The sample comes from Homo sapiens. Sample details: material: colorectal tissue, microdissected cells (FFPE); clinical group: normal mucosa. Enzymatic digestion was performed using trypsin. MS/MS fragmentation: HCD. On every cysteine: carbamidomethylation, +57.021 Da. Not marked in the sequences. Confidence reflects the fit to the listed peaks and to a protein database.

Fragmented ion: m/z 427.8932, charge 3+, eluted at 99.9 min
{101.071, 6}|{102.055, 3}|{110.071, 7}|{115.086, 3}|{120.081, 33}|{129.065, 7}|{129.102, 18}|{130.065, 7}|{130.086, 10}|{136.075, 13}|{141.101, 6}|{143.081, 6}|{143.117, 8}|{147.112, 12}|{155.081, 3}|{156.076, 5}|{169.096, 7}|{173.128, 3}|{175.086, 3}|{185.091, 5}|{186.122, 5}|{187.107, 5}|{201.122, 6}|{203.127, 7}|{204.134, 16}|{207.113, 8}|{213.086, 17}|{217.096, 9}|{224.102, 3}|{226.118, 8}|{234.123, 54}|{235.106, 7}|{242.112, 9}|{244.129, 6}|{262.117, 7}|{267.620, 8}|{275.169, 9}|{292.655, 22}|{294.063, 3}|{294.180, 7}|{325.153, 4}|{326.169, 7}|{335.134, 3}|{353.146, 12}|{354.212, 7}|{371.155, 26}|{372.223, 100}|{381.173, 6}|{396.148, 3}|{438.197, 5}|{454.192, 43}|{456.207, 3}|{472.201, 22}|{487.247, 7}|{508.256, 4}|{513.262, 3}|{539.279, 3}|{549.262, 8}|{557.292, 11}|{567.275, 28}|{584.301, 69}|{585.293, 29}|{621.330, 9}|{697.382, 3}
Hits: {"PGSETIIPDPAGK": "near certain"}
Modifications: none
Calculated monoisotopic mass: 1280.6612 Da
Share of listed intensity explained: 65%
From protein: Peroxiredoxin-4 (PRDX4, Q13162)
Species: Homo sapiens
Neutral mass: 1280.658 Da
Stretches of unproven order: P1-G2
Assigned peaks: {"internal AG-CO": 101.071, "imm(E)": 102.055, "internal AG": 129.065, "y1-H2O": 129.102, "y1-NH3": 130.086, "internal PA-CO": 141.101, "y1": 147.112, "b2": 155.081, "internal PA": 169.096, "internal PD-CO": 185.091, "y2-H2O": 186.122, "y2-NH3": 187.107, "y2": 204.134, "internal PD": 213.086, "b3-H2O": 224.102, "internal PAG": 226.118, "b3": 242.112, "y5^2+": 244.129, "y3": 275.169, "y6^2+": 292.655, "internal IPD": 326.169, "b4-H2O": 353.146, "y4-H2O": 354.212, "b4": 371.155, "y4": 372.223, "internal PDPA": 381.173, "internal PDPAG": 438.197, "b5-H2O": 454.192, "b5": 472.201, "y5": 487.247, "b6-H2O": 567.275, "y6": 584.301, "y7": 697.382}